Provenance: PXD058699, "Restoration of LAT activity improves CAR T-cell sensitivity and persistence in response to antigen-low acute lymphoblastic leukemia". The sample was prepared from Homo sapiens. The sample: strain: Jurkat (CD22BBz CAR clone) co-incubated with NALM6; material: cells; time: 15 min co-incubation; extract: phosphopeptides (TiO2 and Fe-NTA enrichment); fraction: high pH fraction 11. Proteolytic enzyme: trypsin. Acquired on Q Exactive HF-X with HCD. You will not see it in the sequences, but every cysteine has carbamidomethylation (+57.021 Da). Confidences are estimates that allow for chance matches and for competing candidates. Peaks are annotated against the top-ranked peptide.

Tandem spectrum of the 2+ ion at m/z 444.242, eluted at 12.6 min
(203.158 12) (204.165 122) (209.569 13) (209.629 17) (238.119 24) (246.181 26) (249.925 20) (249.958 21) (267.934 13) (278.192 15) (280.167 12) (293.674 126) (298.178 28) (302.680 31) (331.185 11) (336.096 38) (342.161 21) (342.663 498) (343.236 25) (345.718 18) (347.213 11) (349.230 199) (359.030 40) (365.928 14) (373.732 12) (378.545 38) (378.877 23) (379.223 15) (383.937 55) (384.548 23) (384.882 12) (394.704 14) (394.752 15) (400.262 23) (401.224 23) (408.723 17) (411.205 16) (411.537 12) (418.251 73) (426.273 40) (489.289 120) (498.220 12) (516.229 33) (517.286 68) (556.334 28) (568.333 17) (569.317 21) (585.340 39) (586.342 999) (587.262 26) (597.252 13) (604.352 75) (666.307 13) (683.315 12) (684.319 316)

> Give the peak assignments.
586.342: y6-H3PO4, 342.663: y6^2, 684.319: y6, 349.230: y3, 293.674: y6-H3PO4^2, 204.165: b2, 489.289: y5-H3PO4, 418.251: y4-H3PO4, 336.096: int PAS[Phospho], 516.229: y4, 587.262: y5, 209.629: y4-H3PO4^2, 408.723: y7^2, 666.307: y6-H2O, 498.220: y4-H2O

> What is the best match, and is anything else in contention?
- AK[Label:2H(4)]PAS[Phospho]PAR[Label:13C(6)], 99%

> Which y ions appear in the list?
y3, y4, y5, y6 and y7.